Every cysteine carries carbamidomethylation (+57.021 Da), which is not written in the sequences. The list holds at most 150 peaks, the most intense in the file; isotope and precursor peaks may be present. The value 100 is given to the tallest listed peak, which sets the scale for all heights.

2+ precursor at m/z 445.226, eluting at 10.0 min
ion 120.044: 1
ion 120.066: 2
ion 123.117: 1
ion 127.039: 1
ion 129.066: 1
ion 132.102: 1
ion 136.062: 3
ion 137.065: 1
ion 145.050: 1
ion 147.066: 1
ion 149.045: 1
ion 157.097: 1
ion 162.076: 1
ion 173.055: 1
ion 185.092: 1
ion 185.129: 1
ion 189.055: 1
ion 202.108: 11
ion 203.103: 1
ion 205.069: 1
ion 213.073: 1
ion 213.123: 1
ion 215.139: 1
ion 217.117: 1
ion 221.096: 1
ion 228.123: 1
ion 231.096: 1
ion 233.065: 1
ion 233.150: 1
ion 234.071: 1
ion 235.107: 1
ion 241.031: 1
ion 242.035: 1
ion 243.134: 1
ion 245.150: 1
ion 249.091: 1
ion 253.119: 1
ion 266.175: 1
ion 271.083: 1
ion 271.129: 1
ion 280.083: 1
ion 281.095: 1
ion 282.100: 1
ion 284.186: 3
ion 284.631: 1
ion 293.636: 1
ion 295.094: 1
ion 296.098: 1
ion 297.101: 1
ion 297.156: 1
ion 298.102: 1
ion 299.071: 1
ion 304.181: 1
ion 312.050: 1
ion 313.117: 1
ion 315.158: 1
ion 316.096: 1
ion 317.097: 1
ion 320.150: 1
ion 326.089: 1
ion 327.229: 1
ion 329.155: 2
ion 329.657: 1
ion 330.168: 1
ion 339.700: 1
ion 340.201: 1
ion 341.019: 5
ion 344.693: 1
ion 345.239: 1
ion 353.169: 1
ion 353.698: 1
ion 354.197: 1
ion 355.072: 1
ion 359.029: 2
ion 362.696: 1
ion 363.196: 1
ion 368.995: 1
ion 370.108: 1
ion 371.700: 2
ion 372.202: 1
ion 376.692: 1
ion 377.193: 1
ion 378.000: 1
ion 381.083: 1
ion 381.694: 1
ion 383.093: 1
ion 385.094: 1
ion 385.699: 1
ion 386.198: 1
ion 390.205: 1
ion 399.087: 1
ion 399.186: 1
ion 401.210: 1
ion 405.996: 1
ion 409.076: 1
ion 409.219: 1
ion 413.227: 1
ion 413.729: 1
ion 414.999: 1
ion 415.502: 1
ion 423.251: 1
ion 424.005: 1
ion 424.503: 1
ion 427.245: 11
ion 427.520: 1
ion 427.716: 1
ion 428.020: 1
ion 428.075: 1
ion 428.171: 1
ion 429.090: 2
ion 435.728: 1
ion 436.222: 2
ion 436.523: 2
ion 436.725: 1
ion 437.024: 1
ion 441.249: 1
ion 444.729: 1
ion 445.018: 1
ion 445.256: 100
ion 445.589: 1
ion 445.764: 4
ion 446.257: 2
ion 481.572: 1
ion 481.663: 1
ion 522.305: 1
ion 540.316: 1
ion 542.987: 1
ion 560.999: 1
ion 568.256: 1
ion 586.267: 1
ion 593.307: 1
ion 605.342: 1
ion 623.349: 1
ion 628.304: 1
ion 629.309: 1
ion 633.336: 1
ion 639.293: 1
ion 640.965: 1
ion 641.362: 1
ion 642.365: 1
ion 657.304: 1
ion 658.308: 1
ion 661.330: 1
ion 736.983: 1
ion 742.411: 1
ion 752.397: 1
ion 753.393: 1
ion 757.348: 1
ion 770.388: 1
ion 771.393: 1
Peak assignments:
m/z 120.066: y1
m/z 185.092: b2-CH4SO
m/z 215.139: y2-H2O
m/z 221.096: a2
m/z 233.150: y2
m/z 249.091: b2
m/z 284.631: b5-H2O++
m/z 293.636: b5++
m/z 320.150: b6-H2O++
m/z 329.155: b6++
m/z 329.657: b6++ 13C
m/z 376.692: b7-H2O++
m/z 377.193: b7-H2O++ 13C
m/z 385.699: b7++
m/z 386.198: b7++ 13C
m/z 409.219: TVHA internal
m/z 413.227: parent-CH4SO++
m/z 413.729: parent-CH4SO++ 13C
m/z 436.222: parent-H2O++
m/z 436.725: parent-H2O++ 13C
m/z 441.249: y4
m/z 522.305: y5-H2O
m/z 540.316: y5
m/z 568.256: b5-H2O
m/z 586.267: b5
m/z 593.307: b6-CH4SO
m/z 623.349: y6-H2O
m/z 629.309: a6
m/z 639.293: b6-H2O
m/z 641.362: y6
m/z 642.365: y6 13C
m/z 657.304: b6
m/z 658.308: b6 13C
m/z 742.411: y7
m/z 770.388: b7
m/z 771.393: b7 13C
Candidate peptides:
1) M(+15.99)TTVHAIT, 99%
Calculated mass: 888.4375 Da; Cleavages seen: 7 of 7; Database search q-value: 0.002; Order not fixed by the main ion series: none

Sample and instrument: Taxon: Homo sapiens. Recorded for this sample: strain: A375; material: melanoma cells; extract: MHC class I immunopeptides (mild acid elution); method: Orbitrap Astral, data dependent acquisition. A protease was not used on the sample before the peptides were measured. Acquired with HCD fragmentation.